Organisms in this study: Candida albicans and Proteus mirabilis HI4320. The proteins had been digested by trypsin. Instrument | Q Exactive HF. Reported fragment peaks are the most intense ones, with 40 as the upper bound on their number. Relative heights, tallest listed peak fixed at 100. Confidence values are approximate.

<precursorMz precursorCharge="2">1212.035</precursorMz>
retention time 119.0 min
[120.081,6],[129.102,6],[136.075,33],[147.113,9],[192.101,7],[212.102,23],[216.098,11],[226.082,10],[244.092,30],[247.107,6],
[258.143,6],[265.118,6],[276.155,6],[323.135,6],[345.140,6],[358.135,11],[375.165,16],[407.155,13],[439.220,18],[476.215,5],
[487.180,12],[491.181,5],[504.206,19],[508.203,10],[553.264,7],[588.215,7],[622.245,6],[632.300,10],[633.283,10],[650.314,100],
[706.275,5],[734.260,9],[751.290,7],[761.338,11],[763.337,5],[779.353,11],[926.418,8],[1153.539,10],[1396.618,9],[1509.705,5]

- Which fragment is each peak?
  147.113: y1 +K, 276.155: y2 +E, 439.220: y3 +Y, 553.264: y4 +N, 650.314: y5 +P, 779.353: y6 +E, 926.418: y7 +F, 1153.539: y10 +GGL, 1396.618: y12 +NE, 1509.705: y13 +I, 265.118: b2 +YT, 508.203: b4 +NE, 622.245: b5 +N, 751.290: b6 +E, 129.102: y1-H2O, 258.143: y2-H2O, 632.300: y5-H2O, 633.283: y5-NH3, 761.338: y6-H2O, 247.107: b2-H2O, 491.181: b4-NH3, 734.260: b6-NH3, 212.102: int. PN, 216.098: int. TN, 226.082: int. NE-H2O, 244.092: int. NE, 345.140: int. TNE, 358.135: int. NEN, 375.165: int. PNY, 407.155: int. NEY, 487.180: int. NENE, 504.206: int. EPNY, 120.081: F immonium, 136.075: Y immonium

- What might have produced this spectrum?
  YTNENEYINEGGLFEPNYEK - almost certain